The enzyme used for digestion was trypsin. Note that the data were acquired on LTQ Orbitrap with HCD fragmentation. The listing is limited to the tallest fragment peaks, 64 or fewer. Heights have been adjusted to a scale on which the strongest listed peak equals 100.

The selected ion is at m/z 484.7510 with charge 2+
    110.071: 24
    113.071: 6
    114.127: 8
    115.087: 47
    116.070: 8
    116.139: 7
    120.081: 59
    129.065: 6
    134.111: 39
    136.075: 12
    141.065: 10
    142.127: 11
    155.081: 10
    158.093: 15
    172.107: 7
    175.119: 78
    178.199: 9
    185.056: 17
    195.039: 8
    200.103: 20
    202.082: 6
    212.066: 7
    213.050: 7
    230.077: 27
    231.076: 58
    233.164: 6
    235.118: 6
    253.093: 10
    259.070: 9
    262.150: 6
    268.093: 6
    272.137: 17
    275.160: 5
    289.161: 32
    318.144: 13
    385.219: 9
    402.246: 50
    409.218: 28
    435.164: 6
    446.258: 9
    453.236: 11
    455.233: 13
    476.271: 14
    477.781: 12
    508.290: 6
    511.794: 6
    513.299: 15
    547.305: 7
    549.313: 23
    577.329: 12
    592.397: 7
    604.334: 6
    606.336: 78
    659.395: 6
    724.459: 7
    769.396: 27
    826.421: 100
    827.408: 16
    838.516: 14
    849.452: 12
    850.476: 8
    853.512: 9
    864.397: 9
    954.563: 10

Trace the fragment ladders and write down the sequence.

Given a precursor m/z of 484.7510 and a charge of 2+, the neutral mass equals 967.487 Da.

Series: y; read from: C-terminus; start: water plus a proton (19.018):
y1 175.119: +156.101 = R
y2 289.161: +114.042 = N
y3 402.246: +113.085 = L/I
y4 549.313: +147.067 = F
y5 606.336: +57.023 = G
y6 769.396: +163.060 = Y
y7 826.421: +57.025 = G
Step from the final y ion to the whole peptide (MH+): 142.07 = tentatively A + A

Together the steps give <gap 142.07>GYGFLNR, with each open stretch written as its mass. L = Leu or Ile.

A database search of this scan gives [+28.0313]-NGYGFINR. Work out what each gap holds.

[+28.0313]-N weighs 142.074, for the gap of 142.07.
Peptide mass: 967.488 Da (calculated).

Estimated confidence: probable
Fragment annotation: 115.087 -> a(1), 120.081 -> Imm-F, 136.075 -> Imm-Y, 158.093 -> y(1)-17, 172.107 -> a(2), 175.119 -> y(1), 200.103 -> b(2), 272.137 -> y(2)-17, 275.160 -> y(4)^2, 289.161 -> y(2), 385.219 -> y(3)-17, 402.246 -> y(3), 549.313 -> y(4), 606.336 -> y(5), 769.396 -> y(6), 826.421 -> y(7)